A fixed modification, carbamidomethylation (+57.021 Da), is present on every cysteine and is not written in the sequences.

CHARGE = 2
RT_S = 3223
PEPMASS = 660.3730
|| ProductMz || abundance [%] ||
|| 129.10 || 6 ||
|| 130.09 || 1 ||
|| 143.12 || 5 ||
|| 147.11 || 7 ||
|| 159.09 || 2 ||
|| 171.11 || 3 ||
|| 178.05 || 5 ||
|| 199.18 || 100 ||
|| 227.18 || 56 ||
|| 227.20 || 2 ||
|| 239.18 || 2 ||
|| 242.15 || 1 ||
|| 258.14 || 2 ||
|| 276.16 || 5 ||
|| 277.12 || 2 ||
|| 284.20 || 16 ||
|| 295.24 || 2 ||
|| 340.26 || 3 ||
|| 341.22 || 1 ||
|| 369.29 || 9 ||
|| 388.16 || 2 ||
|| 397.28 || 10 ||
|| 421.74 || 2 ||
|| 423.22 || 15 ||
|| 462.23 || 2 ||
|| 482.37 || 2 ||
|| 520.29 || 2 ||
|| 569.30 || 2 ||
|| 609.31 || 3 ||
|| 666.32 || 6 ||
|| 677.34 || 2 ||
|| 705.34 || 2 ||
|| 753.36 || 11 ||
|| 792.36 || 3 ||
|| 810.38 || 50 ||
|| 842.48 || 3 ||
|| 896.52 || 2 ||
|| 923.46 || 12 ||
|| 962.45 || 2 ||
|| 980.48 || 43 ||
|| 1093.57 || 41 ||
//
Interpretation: LILGIGSGWFEK 0.99
Modifications: none | Theoretical neutral mass: 1318.7285 Da | Backbone bonds with an ion: 10 of 11 | Species: Amycolatopsis mediterranei | Observed mass: 1318.731 Da | Order not shown by the fragments: none
Annotated peaks: y1 at 147.11 | y2 at 276.16 | y3 at 423.22 | y4 at 609.31 | y5 at 666.32 | y6 at 753.36 | y7 at 810.38 | y8 at 923.46 | y8^2 at 462.23 | y9 at 980.48 | y10 at 1093.57 | b2 at 227.18 | b3 at 340.26 | b4 at 397.28 | y1-H2O at 129.10 | y1-NH3 at 130.09 | y2-H2O at 258.14 | y7-H2O at 792.36 | a2 at 199.18 | a4 at 369.29 | internal LG-CO at 143.12 | internal LG at 171.11 | internal FE at 277.12 | internal ILG at 284.20 | internal GSGW at 388.16 | imm W at 159.09

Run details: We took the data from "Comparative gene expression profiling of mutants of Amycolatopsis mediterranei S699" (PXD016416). Biological source: Amycolatopsis mediterranei S699. Sample conditions: material: cells. The sample was digested using trypsin. Note that the instrument was Q Exactive.